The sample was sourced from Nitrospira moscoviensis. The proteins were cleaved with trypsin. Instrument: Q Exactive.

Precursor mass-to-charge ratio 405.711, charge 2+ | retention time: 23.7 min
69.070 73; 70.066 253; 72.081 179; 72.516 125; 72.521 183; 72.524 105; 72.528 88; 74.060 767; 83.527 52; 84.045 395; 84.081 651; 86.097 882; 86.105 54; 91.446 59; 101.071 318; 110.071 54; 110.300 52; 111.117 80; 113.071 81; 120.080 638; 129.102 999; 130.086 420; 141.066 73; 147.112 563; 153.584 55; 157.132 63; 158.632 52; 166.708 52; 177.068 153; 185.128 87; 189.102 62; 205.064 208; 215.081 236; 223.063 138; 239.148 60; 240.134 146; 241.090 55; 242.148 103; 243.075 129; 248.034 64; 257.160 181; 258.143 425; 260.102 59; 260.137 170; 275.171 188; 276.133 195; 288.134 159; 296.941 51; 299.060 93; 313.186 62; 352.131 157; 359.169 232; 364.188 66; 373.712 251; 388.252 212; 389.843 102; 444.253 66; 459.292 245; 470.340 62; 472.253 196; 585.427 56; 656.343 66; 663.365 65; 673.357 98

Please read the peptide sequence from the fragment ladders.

Converting the precursor at m/z 405.711 (2+) to neutral mass gives 809.407 Da.

Reading from the C-terminal end, the y series starts at water plus a proton (19.018):
y1 147.112: +128.094 = K
y2 275.171: +128.059 = Q
y3 388.252: +113.081 = L/I
y4 459.292: +71.040 = A
From the end of the y ladder to the whole peptide (MH+): 351.12 = unidentified residues

Reading from the N-terminal end, the b series starts at a proton (1.007):
b2 205.064: +204.057 = a gap that fits G + M(+15.99) (order open)
b3 352.131: +147.067 = F

Together the steps give (204.057 Da)FALQK, with each open stretch written as its mass. Each L may be isoleucine.

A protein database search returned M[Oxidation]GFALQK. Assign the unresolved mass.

M[Oxidation]G weighs 204.057, for the gap of 204.057.
Calculated mass 809.411 Da; observed 809.407 Da.

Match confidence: confident, 99%
Fragment matches: 147.112 (y1); 275.171 (y2); 388.252 (y3); 459.292 (y4); 205.064 (b2); 352.131 (b3); 129.102 (y1-H2O); 130.086 (y1-NH3); 257.160 (y2-H2O); 258.143 (y2-NH3); 141.066 (b2-CH4SO); 288.134 (b3-CH4SO); 359.169 (b4-CH4SO); 472.253 (b5-CH4SO); 177.068 (a2); 373.712 (precursor-CH4SO++); 276.133 (internal-GFA); 313.186 (internal-ALQ); 84.045 (immonium Q-NH3); 84.081 (immonium K-NH3); 86.097 (immonium L/I); 101.071 (immonium Q); 120.080 (immonium F)